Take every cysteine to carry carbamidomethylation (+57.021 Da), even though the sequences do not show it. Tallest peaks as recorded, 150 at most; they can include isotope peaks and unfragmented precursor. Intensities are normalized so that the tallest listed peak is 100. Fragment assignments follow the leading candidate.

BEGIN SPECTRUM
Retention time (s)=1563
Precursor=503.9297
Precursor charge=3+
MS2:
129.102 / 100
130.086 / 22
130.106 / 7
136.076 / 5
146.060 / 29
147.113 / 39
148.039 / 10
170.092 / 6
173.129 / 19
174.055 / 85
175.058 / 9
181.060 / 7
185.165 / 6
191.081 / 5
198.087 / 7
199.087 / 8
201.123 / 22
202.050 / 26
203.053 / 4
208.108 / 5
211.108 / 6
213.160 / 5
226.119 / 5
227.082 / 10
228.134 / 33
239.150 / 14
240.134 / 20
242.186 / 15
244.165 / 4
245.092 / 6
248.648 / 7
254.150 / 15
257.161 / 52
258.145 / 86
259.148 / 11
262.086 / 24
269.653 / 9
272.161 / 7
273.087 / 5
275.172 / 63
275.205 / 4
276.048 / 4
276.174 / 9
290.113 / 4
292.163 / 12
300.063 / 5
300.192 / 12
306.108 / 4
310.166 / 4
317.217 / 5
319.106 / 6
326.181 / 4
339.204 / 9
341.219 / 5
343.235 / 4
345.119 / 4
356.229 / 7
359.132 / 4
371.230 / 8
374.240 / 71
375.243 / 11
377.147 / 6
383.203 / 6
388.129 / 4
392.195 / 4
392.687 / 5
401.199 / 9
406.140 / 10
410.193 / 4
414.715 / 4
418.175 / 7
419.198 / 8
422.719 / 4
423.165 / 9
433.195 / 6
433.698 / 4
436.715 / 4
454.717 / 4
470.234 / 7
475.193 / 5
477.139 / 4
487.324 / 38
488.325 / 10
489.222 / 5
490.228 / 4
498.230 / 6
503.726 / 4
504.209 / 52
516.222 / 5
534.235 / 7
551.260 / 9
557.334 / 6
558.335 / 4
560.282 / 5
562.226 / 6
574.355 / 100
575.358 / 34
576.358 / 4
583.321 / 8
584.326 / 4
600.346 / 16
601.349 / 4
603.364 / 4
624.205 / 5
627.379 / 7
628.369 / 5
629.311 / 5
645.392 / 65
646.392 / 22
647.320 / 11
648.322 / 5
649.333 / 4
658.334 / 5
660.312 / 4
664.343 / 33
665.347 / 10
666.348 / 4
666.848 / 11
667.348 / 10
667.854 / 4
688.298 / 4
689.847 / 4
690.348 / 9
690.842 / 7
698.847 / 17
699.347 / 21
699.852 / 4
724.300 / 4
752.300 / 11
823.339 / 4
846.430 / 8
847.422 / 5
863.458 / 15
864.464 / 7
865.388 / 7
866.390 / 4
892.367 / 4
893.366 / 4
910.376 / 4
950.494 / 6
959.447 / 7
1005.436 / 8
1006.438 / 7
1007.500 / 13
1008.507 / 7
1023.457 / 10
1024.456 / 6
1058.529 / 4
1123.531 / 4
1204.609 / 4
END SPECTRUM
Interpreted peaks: [(129.102, "y(1)-H2O"), (574.355, "y(5)"), (258.145, "y(2)-NH3"), (374.240, "y(3)"), (645.392, "y(6)"), (275.172, "y(2)"), (257.161, "y(2)-H2O"), (147.113, "y(1)"), (487.324, "y(4)"), (575.358, "y(5) 13C"), (228.134, "int VQ"), (262.086, "int NM(ox)"), (201.123, "int SL"), (130.086, "y(1)-NH3"), (646.392, "y(6) 13C"), (699.347, "y(12)++ 13C"), (173.129, "int SL-CO"), (698.847, "y(12)++"), (242.186, "b(2)"), (254.150, "int ASL-H2O"), (863.458, "y(7)"), (300.192, "int SLV"), (375.243, "y(3) 13C"), (259.148, "y(2)-NH3 13C"), (647.320, "b(6)"), (666.848, "y(12)-CH4SO++"), (667.348, "y(12)-CH4SO++ 13C"), (1023.457, "b(9)"), (406.140, "int NM(ox)GS"), (488.325, "y(4) 13C"), (339.204, "b(3)-NH3"), (276.174, "y(2) 13C"), (583.321, "b(6)-CH4SO"), (846.430, "y(7)-NH3"), (371.230, "int ASLV"), (272.161, "int ASL"), (864.464, "y(7) 13C"), (130.106, "y(1)-H2O 13C"), (356.229, "b(3)"), (627.379, "y(6)-H2O"), (865.388, "b(7)"), (557.334, "y(5)-NH3"), (1024.456, "b(9) 13C"), (185.165, "int LV-CO"), (319.106, "int NM(ox)G"), (433.195, "b(7)++"), (950.494, "y(8)"), (377.147, "int SW(diox)A"), (560.282, "b(5)"), (629.311, "b(6)-H2O"), (213.160, "int LV"), (341.219, "int LVQ"), (628.369, "y(6)-NH3"), (648.322, "b(6) 13C"), (689.847, "y(12)-H2O++"), (699.852, "y(12)++ 13C2"), (576.358, "y(5) 13C2"), (667.854, "y(12)-CH4SO++ 13C2"), (866.390, "b(7) 13C"), (558.335, "y(5)-NH3 13C"), (306.108, "int SW(diox)"), (490.228, "int W(diox)ASL"), (244.165, "y(4)++"), (584.326, "b(6)-CH4SO 13C"), (290.113, "int W(diox)A"), (433.698, "b(7)++ 13C")]
Peptide: IKNM(ox)GSW(diox)ASLVQK
Conf.: good
Next best: none in contention
Formula: C65H108N18O21S
Calculated mass: 1508.7657 Da
Matched intensity: 62%
Bonds covered: 11 of 12
Source protein: Bromodomain-containing protein 4 (BRD4, O60885)
Observed mass: 1508.767 Da
Order not shown by the fragments: M4-G5

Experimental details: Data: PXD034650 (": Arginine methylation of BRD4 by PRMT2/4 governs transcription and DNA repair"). The biological material was derived from Homo sapiens. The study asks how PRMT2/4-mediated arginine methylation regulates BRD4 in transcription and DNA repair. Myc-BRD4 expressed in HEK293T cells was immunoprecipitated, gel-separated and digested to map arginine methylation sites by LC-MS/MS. Conditions of this sample: strain: HEK293T; material: Myc-BRD4 immunoprecipitate gel band; genotype: overexpression of Myc-BRD4. Digestion was done with trypsin. Instrument = Orbitrap Fusion Lumos; fragmentation = HCD.